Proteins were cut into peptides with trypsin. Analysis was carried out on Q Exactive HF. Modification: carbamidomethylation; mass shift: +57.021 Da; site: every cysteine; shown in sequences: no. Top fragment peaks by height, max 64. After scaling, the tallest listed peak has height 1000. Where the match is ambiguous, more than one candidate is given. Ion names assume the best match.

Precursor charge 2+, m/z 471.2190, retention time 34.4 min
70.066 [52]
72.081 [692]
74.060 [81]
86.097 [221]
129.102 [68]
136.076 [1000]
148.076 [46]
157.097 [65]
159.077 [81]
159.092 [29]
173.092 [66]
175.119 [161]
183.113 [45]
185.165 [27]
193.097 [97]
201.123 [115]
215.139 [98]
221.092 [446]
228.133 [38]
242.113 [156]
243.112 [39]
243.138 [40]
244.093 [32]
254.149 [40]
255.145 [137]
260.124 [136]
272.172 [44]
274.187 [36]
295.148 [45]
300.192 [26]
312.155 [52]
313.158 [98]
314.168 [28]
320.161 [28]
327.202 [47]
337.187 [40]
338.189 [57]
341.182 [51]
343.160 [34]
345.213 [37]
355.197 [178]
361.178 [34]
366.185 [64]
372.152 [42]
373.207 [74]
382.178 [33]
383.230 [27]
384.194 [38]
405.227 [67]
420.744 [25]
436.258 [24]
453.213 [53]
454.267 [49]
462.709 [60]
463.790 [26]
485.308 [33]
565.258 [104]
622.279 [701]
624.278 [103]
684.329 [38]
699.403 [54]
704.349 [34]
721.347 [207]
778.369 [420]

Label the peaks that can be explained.
y(1) at 175.119, y(2) at 274.187, y(3) at 405.227, y(4) at 565.258, y(5) at 622.279, y(6) at 721.347, y(6)(2+) at 361.178, y(7) at 778.369, b(2) at 221.092, b(3) at 320.161, a(2) at 193.097, precursor-17(2+) at 462.709, GV-28 internal at 129.102, GV internal at 157.097, immonium V at 72.081, immonium Y at 136.076

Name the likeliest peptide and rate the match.
YGVGCMVR, almost certain, 99%

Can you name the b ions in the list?
b2 and b3.